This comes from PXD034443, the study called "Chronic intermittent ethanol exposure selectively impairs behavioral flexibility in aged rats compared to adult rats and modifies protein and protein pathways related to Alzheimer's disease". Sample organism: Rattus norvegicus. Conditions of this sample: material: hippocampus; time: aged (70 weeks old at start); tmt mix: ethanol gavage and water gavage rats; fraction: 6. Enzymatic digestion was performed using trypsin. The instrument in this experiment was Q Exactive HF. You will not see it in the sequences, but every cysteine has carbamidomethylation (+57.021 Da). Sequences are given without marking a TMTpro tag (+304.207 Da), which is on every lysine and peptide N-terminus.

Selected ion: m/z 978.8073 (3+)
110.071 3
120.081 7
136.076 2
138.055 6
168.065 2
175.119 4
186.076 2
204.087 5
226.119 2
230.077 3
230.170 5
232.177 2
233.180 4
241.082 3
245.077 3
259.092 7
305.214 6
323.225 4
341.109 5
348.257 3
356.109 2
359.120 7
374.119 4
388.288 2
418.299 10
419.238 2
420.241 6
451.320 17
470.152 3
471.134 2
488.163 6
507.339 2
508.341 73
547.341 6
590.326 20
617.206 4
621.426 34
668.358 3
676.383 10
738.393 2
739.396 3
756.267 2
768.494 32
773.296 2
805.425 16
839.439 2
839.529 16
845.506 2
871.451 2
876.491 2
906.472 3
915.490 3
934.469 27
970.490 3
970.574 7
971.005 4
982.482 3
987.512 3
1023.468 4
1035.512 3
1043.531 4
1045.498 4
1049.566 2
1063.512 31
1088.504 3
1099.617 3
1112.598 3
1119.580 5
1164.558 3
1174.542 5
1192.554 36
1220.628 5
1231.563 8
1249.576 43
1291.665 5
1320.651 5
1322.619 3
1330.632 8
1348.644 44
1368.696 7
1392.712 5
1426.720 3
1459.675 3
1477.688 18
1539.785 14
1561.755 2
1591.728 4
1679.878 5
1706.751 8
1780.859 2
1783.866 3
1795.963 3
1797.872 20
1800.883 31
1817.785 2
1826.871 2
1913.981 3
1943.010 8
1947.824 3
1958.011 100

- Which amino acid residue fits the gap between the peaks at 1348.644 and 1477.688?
  Measured gap 129.044 versus residue mass 129.043: a match to glutamate (E).

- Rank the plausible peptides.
  LEEEEEEGVENDEEMAFLGK, 0.99

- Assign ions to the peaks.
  {"451.320": "y1+", "508.341": "y2+", "621.426": "y3+", "768.494": "y4+", "839.529": "y5+", "970.574": "y6+", "1099.617": "y7+", "418.299": "b1+", "547.341": "b2+", "676.383": "b3+", "805.425": "b4+", "934.469": "b5+", "1063.512": "b6+", "1192.554": "b7+", "1249.576": "b8+", "1348.644": "b9+", "1477.688": "b10+", "1591.728": "b11+", "1706.751": "b12+", "1045.498": "b6-H2O+", "1174.542": "b7-H2O+", "1231.563": "b8-H2O+", "1330.632": "b9-H2O+", "1459.675": "b10-H2O+", "1817.785": "b13-H2O+", "1947.824": "b14-NH3+", "906.472": "a5+", "1035.512": "a6+", "1164.558": "a7+", "1320.651": "a9+", "230.077": "int ND", "241.082": "int EE-H2O", "245.077": "int DE", "259.092": "int EE", "341.109": "int END-H2O", "356.109": "int DEE-H2O", "359.120": "int END", "374.119": "int DEE", "488.163": "int ENDE", "120.081": "F immonium", "305.214": "tag ion"}
Another precursor seems to contribute: QCIVAHPVNPPYYVPLVELVPHPETAPATMDR, 4+, precursor 979.51. Ions: y1+ 175.119, b5+ 876.491, y10+ 1088.504, y12+ 1322.619, b14+ 1943.010